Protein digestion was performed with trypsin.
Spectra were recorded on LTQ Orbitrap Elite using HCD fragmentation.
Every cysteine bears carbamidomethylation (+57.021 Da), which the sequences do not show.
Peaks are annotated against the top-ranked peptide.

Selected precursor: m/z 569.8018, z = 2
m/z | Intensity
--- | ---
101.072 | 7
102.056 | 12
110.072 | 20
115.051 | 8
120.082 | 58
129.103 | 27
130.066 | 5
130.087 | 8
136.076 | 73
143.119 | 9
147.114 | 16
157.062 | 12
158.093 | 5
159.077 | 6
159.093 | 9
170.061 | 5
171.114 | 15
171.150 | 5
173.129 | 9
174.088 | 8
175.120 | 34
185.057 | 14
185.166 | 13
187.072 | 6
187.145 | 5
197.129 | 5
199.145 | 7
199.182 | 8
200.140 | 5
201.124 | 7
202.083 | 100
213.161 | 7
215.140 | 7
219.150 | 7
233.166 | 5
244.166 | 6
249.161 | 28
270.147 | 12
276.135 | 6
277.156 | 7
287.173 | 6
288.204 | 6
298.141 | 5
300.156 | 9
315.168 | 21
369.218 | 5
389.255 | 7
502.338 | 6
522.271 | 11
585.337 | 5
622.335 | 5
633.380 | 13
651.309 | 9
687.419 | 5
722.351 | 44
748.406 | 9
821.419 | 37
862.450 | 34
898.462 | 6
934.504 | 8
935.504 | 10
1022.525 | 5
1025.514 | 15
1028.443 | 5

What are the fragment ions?
175.12 [y1] | 288.20 [y2] | 389.26 [y3] | 502.34 [y4] | 633.38 [y5] | 748.41 [y6] | 862.45 [y7] | 1025.51 [y8] | 277.16 [b2] | 158.09 [y1-NH3] | 249.16 [a2] | 136.08 [Y immonium]

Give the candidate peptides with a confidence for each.
IYNDMITLR
Probability correct: 99%
Likely interfering peptide: SNIVAEFAER (2+), giving 202.08 [b2] | 315.17 [b3] | 522.27 [y4] | 651.31 [y5] | 722.35 [y6] | 821.42 [y7] | 934.50 [y8]